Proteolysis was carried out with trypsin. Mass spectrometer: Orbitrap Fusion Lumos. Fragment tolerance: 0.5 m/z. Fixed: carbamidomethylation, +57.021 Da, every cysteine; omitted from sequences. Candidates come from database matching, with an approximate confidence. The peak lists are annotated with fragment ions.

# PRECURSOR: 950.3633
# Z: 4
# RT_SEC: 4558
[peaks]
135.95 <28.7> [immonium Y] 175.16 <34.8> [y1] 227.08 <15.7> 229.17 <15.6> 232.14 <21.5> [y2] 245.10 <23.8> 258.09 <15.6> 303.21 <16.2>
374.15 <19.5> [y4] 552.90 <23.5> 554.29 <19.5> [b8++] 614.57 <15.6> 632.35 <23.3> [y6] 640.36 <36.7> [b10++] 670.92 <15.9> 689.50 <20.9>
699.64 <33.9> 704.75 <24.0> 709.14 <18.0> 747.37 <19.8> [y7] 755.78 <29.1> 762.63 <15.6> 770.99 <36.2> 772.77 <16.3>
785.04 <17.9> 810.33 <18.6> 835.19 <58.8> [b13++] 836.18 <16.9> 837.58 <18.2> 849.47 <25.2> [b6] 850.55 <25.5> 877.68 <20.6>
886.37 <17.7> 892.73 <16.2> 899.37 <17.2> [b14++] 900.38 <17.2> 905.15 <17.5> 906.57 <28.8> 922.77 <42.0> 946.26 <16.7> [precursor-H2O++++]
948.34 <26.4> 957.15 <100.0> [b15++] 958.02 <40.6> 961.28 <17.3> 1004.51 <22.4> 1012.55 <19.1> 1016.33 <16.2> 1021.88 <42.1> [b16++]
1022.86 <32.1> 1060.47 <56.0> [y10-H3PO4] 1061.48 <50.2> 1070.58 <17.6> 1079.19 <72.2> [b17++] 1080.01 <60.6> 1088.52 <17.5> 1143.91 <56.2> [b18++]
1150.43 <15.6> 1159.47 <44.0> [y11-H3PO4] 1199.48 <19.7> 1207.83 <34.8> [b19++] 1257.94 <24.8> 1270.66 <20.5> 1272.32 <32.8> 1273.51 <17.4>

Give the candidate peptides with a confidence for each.
RYREEDEEGDEMEEDEDEQQVT(ph)DDDEEAAGR
Certainty: very strong, 99%

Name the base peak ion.
Identity of m/z 957.15: b15++ - the first 15 residues (RYREEDEEGDEMEED), charge 2+.